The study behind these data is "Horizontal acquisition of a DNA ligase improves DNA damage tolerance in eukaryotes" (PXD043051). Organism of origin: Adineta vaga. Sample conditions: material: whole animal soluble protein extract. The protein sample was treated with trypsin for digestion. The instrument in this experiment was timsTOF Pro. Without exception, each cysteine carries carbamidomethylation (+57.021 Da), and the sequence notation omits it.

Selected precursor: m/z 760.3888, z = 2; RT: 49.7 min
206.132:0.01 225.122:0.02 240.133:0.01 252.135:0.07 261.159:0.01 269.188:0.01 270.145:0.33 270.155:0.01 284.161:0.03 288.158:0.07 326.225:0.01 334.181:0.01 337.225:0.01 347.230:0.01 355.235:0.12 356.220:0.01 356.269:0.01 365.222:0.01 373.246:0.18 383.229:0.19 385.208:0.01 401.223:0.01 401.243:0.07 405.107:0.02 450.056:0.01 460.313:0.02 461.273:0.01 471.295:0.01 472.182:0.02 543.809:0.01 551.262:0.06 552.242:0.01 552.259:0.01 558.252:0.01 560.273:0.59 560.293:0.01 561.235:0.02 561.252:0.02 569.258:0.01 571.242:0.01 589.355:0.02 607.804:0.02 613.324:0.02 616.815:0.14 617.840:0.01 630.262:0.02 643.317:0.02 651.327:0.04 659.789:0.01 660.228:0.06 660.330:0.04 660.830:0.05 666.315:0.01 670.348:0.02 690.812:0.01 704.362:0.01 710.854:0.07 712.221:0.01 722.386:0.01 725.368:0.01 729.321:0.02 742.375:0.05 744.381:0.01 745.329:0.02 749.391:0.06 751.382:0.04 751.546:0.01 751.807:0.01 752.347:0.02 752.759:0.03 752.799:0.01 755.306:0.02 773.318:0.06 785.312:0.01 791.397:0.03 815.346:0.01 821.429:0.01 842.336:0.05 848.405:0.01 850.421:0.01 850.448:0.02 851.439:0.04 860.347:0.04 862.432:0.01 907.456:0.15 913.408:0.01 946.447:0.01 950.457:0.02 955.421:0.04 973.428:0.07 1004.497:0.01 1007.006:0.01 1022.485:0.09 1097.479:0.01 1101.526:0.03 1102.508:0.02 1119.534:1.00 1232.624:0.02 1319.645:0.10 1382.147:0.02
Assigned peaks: none
Interpretation: no peptide assigned